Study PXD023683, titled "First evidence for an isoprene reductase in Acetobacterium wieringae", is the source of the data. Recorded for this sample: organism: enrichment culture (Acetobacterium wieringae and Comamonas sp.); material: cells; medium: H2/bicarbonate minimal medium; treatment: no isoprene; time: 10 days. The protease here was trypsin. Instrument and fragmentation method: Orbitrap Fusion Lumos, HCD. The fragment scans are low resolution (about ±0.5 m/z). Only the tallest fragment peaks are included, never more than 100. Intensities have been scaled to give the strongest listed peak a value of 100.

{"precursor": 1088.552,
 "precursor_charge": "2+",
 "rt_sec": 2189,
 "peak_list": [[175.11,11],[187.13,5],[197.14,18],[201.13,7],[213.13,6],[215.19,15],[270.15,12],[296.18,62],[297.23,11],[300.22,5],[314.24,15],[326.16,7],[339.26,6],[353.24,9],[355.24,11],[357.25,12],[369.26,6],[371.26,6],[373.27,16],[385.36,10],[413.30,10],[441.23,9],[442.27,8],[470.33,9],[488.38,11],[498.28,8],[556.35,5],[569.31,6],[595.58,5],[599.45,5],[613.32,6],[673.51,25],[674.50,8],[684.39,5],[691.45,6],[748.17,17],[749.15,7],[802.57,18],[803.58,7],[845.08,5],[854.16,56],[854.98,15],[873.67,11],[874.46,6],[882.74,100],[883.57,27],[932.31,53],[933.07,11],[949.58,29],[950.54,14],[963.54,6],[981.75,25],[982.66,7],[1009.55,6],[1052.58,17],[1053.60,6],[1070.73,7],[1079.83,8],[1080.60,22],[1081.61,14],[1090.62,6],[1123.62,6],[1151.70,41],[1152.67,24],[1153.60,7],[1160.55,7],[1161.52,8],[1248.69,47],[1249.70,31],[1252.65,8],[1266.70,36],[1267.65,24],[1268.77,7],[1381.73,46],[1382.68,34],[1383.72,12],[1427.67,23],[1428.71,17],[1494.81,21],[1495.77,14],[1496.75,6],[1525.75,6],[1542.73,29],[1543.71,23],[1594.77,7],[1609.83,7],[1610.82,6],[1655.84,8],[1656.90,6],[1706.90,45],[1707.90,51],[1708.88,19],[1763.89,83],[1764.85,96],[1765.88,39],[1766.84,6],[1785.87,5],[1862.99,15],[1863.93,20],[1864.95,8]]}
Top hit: ITVVGPDIDDAMFEGKDVVR [confident, 99%]
Modifications: none; Molecular formula: C95H154N24O32S; Monoisotopic mass: 2175.0882 Da; Bonds covered: 16 of 19; Stretches of unproven order: I1-T2, G15-K16
Peak labels:
175.11: y1
187.13: a2
197.14: b2-H2O
215.19: b2
296.18: b3-H2O
314.24: b3
355.24: y3-H2O
373.27: y3
385.36: a4
413.30: b4
470.33: b5
488.38: y4
599.45: y5-NH3
673.51: y6
674.50: y6 13C
691.45: y12++
748.17: y13++
802.57: y7
803.58: y7 13C
854.16: y15++
873.67: y16-H2O++
882.74: y16++
932.31: y17++
949.58: y8
950.54: y8 13C
981.75: y18++
1079.83: p-H2O++
1080.60: y9
1081.61: y9 13C
1151.70: y10
1152.67: y10 13C
1266.70: y11
1267.65: y11 13C
1381.73: y12
1382.68: y12 13C
1494.81: y13
1495.77: y13 13C
1542.73: b15-H2O
1543.71: b15-H2O 13C
1609.83: y14
1610.82: y14 13C
1706.90: y15
1707.90: y15 13C
1763.89: y16
1764.85: y16 13C
1785.87: b17-H2O
1862.99: y17
1863.93: y17 13C